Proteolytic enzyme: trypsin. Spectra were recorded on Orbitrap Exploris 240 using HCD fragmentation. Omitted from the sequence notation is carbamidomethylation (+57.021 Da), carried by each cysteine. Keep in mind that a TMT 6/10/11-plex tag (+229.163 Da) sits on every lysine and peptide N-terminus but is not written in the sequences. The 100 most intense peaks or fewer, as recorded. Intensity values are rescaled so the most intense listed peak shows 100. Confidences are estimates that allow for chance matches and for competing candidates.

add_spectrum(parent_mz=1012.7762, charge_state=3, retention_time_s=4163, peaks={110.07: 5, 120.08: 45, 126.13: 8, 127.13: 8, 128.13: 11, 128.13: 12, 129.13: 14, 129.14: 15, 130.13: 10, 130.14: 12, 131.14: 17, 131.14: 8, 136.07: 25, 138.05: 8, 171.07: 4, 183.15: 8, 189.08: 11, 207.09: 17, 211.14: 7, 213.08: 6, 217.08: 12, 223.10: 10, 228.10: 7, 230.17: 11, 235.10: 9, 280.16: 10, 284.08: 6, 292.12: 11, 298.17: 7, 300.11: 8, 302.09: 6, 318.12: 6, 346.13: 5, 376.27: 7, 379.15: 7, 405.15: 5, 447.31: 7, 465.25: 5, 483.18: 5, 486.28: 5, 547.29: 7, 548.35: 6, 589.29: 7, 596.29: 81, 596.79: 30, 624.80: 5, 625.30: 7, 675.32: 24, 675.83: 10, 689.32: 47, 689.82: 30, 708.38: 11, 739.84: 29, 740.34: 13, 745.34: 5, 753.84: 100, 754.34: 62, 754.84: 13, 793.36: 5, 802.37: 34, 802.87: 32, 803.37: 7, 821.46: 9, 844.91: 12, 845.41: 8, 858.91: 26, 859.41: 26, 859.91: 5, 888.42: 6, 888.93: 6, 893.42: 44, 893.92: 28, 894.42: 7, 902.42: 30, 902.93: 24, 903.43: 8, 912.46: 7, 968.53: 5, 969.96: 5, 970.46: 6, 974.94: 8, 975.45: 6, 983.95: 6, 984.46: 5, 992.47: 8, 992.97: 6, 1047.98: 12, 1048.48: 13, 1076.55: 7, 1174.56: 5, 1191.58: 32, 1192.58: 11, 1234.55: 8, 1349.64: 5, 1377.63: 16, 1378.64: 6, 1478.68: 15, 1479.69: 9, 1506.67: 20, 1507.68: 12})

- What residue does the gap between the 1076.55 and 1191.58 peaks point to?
  The gap amounts to 115.03; the matching residue is aspartate (D) at residue mass 115.03.

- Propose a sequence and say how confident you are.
  QQRESAFDGEEPLSYQAEGDFSETS
Conf.: high
Alternatives: none found

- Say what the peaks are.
  207.09 y2, 486.28 b2, 465.25 b6(2+), 1076.55 b7, 1191.58 b8, 596.29 b8(2+), 624.80 b9(2+), 1377.63 b10, 689.32 b10(2+), 1506.67 b11, 753.84 b11(2+), 802.37 b12(2+), 858.91 b13(2+), 902.42 b14(2+), 983.95 b15(2+), 1047.98 b16(2+), 189.08 y2-18, 318.12 y3-18, 405.15 y4-18, 912.46 b6-17, 1174.56 b8-17, 793.36 b12-18(2+), 893.42 b14-18(2+), 974.94 b15-18(2+), 1349.64 a10, 1478.68 a11, 183.15 int(PL-28), 211.14 int(PL), 217.08 int(ES), 235.10 int(FS), 280.16 int(PLS-18), 284.08 int(DGE-18), 292.12 int(YQ), 298.17 int(PLS), 302.09 int(DGE), 379.15 int(SYQ), 589.29 int(PLSYQ), 120.08 F immonium, 136.07 Y immonium, 230.17 cleaved tag, 126.13 reporter, 127.13 reporter, 128.13 reporter, 128.13 reporter, 129.13 reporter, 129.14 reporter, 130.13 reporter, 130.14 reporter, 131.14 reporter, 131.14 reporter, 596.79 b8(2+) iso1, 625.30 b9(2+) iso1, 689.82 b10(2+) iso1, 754.34 b11(2+) iso1, 754.84 b11(2+) iso2, 802.87 b12(2+) iso1, 803.37 b12(2+) iso2, 859.41 b13(2+) iso1, 859.91 b13(2+) iso2, 893.92 b14-18(2+) iso1, 894.42 b14-18(2+) iso2, 902.93 b14(2+) iso1, 903.43 b14(2+) iso2, 975.45 b15-18(2+) iso1, 984.46 b15(2+) iso1, 1048.48 b16(2+) iso1, 1192.58 b8 iso1, 1378.64 b10 iso1, 1479.69 a11 iso1, 1507.68 b11 iso1

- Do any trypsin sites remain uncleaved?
  Missed sites: 1, after R3.